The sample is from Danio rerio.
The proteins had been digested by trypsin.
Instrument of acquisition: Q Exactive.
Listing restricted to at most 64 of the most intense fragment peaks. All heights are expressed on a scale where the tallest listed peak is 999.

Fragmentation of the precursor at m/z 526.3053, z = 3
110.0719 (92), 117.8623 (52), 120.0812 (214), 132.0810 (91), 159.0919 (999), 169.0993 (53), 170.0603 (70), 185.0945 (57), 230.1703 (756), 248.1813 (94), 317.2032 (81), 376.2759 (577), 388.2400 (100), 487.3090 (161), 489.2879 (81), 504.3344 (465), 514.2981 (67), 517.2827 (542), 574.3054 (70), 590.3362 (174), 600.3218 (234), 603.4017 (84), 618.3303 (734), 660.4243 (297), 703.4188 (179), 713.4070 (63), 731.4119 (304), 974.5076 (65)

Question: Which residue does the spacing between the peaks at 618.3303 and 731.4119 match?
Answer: Peak-to-peak difference 113.0816; matches leucine or isoleucine (L/I), residue mass 113.0841.

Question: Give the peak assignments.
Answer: 159.0919: W immonium; 230.1703: intact tag; 317.2032: b1; 376.2759: y1; 388.2400: b2; 487.3090: y2-NH3; 489.2879: a3; 504.3344: y2; 517.2827: b3; 590.3362: a4; 600.3218: b4-H2O; 603.4017: y3; 618.3303: b4; 660.4243: y4; 703.4188: a5; 713.4070: b5-H2O; 731.4119: b5; 974.5076: b7

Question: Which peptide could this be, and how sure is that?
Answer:
#1 (tmt)-SAETLWGVQK(tmt)	99%

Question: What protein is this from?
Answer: L-lactate dehydrogenase A chain (ldha, Q9PVK5), residues 320 to 329.

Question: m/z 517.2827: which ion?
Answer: Assignment for m/z 517.2827: b3, i.e. the first 3 residues (SAE), charge 1+.

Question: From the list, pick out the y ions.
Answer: y1, y2, y3 and y4.

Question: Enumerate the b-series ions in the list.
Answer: b1, b2, b3, b4, b5 and b7.